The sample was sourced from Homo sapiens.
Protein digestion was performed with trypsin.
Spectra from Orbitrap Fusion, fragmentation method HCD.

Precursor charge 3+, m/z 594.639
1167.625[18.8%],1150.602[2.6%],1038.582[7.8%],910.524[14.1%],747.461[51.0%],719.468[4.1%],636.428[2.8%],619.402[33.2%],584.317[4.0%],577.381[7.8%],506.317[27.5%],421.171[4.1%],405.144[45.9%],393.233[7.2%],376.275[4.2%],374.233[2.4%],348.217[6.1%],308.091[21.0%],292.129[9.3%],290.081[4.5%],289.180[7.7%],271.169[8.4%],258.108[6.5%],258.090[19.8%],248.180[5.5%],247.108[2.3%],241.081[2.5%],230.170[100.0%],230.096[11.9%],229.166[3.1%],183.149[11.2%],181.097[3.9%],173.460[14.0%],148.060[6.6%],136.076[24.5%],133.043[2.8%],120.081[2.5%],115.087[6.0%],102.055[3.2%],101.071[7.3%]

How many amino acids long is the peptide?
12 residues in total.

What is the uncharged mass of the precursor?
The neutral mass is 1780.895 Da, from (m/z − 1.00728) × 3.

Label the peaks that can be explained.
148.060 [y1]; 308.091 [y2]; 405.144 [y3]; 393.233 [b1]; 506.317 [b2]; 619.402 [b3]; 747.461 [b4]; 910.524 [b5]; 1038.582 [b6]; 1167.625 [b7]; 290.081 [y2-H2O]; 1150.602 [b7-NH3]; 719.468 [a4]; 230.096 [internal PC[Carbamidomethyl]-CO]; 258.090 [internal PC[Carbamidomethyl]]; 258.108 [internal QE]; 292.129 [internal QY]; 421.171 [internal YQE]; 101.071 [Imm-Q]; 102.055 [Imm-E]; 133.043 [Imm-C(cam)]; 136.076 [Imm-Y]; 230.170 [cleaved tag]

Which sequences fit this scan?
[TMT6plex]-YLLQYQEPIPC[Carbamidomethyl]E
Probability correct: 0.99

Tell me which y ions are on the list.
y1, y2 and y3.

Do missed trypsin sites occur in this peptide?
No site was missed.